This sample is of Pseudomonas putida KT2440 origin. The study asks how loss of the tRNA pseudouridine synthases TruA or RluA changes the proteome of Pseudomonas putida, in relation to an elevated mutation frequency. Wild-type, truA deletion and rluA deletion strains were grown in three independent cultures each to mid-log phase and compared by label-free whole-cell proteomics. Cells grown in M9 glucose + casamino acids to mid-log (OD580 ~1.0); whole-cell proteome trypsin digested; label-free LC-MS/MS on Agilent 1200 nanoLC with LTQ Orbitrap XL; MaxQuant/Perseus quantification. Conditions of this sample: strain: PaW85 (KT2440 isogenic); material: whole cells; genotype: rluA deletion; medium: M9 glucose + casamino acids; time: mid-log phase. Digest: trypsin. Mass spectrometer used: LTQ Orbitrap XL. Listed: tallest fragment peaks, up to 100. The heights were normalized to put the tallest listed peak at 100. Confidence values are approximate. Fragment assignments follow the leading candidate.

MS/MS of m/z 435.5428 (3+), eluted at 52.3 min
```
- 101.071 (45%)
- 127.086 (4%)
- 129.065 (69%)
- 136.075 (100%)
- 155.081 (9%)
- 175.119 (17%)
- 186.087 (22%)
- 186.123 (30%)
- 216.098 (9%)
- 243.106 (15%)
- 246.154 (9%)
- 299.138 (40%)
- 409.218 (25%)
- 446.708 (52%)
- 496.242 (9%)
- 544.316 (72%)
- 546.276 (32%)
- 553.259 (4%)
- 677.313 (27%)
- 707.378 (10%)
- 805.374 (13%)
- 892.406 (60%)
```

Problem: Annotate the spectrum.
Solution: 136.075 -> imm(Y); 129.065 -> b2; 892.406 -> y7; 446.708 -> y7++; 101.071 -> a2; 546.276 -> y4; 677.313 -> y5; 409.218 -> y3; 186.087 -> AN internal; 175.119 -> y1; 243.106 -> GAN internal; 805.374 -> y6; 496.242 -> y8++; 216.098 -> SQ internal; 246.154 -> y2; 553.259 -> y9++

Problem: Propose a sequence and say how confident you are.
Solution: AGANVSQMHYAR
ID confidence: 0.99

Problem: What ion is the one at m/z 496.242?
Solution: m/z 496.242 is due to y8++, that is, the last 8 residues (VSQMHYAR), charge 2+.

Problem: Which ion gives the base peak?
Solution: The peak at m/z 136.075 comes from imm(Y), that is, the immonium ion of tyrosine.

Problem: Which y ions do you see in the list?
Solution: y1, y2, y3, y4, y5, y6, y7, y8 and y9.

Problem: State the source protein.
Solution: Phosphomethylpyrimidine synthase (thiC, Q88DA5), residues 135 to 146.